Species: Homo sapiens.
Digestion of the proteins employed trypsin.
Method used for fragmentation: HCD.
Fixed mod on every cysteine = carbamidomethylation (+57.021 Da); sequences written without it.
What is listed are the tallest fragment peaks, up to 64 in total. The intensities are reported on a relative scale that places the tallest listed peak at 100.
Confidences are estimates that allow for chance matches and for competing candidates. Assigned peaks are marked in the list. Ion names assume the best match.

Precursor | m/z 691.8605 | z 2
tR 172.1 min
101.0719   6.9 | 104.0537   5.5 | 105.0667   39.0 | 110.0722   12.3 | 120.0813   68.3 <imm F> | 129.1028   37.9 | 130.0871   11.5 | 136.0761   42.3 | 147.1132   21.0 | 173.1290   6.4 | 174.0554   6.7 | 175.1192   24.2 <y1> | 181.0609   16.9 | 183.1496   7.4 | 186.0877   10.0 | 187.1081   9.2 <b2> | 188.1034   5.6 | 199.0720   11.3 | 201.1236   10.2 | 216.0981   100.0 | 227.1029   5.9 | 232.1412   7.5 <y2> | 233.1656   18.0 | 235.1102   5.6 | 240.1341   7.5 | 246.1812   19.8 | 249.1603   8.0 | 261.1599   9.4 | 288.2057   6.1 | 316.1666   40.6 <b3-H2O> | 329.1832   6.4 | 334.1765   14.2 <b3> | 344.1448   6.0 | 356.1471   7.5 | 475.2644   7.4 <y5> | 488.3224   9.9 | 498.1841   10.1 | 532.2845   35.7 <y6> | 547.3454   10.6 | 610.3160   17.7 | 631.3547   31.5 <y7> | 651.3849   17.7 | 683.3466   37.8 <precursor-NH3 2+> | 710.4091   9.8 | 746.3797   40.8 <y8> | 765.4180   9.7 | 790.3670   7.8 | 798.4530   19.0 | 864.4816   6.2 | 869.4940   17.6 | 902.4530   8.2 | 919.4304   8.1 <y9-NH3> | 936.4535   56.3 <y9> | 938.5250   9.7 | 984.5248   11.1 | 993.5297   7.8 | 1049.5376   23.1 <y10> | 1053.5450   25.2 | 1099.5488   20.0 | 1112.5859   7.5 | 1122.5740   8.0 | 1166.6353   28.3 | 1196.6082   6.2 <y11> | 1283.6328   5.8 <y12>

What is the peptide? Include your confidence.
VSFLW(+3.99)DVGSGVGR
Posterior probability: 0.90

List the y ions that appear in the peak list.
y1, y2, y5, y6, y7, y8, y9, y10, y11 and y12.

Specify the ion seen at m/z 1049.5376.
What appears at m/z 1049.5376 is y10, namely the last 10 residues (LWDVGSGVGR), charge 1+.

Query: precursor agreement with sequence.
Since the calculated m/z is 691.8568, the error works out to +5.4 ppm.

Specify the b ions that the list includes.
b2 and b3.